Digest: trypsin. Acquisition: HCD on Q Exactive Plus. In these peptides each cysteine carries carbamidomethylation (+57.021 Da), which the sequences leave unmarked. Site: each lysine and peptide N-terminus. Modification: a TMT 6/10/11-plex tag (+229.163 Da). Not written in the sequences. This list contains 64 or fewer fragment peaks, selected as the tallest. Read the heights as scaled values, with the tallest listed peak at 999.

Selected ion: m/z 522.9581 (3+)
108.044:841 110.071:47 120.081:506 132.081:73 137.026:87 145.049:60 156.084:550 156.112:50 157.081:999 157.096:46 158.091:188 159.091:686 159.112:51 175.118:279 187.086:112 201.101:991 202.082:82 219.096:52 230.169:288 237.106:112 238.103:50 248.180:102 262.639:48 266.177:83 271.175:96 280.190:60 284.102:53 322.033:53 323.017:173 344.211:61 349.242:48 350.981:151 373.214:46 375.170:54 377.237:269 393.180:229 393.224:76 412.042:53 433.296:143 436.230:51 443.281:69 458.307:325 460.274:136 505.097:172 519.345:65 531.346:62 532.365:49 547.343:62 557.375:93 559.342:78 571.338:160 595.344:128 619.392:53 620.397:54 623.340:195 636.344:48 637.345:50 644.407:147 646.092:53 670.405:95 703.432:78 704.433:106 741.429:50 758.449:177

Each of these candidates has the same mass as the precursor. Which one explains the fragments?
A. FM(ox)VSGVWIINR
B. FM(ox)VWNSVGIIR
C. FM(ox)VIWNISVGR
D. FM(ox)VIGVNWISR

Pick B, FM(ox)VWNSVGIIR.

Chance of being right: 0.99
Peaks accounted for:
- Imm-F, 120.08
- y_1-NH3, 158.09
- Imm-W, 159.09
- y_1, 175.12
- cleaved tag, 230.17
- y_2-NH3, 271.18
- a_1, 349.24
- b_1, 377.24
- y_4, 458.31
- b_2-CH4SO, 460.27
- y_5, 557.38
- b_3-CH4SO, 559.34
- a_3, 595.34
- b_3, 623.34
- y_6, 644.41
- y_7-NH3, 741.43
- y_7, 758.45